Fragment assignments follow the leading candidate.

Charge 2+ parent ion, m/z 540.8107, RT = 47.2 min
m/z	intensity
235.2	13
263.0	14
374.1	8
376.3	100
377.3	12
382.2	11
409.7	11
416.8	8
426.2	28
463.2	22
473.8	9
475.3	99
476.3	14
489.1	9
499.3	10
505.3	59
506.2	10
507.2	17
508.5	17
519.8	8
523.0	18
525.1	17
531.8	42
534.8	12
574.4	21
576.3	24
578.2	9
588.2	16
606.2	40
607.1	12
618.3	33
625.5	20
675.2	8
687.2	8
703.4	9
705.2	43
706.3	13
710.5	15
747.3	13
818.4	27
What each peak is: {"376.3": "y_1", "505.3": "y_2", "618.3": "y_3", "747.3": "y_4", "818.4": "y_5", "409.7": "y_5++", "263.0": "b_2", "463.2": "b_4", "576.3": "b_5", "705.2": "b_6", "687.2": "b_6-H2O", "235.2": "a_2", "531.8": "precursor-H2O++", "377.3": "y_1 isotope", "506.2": "y_2 isotope", "706.3": "b_6 isotope"}
Peptide candidates: {"YVAEIEK(tmt)": "98%"}
Chemical formula: C47[13C]4H82N9[15N]O15
Error: +0.3 ppm
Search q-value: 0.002
Protein match: Proteasome subunit alpha type-7 (PSMA7, O14818)
Protein positions: 228-234
Species: Homo sapiens
Order not shown by the fragments: Y1-V2

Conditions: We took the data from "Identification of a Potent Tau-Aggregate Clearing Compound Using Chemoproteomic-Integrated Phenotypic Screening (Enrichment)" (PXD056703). Taxon: Homo sapiens. Protease: trypsin. Mass spectrometer Orbitrap Fusion Lumos, fragmentation CID. Expect fragment mass errors of up to 0.5 m/z.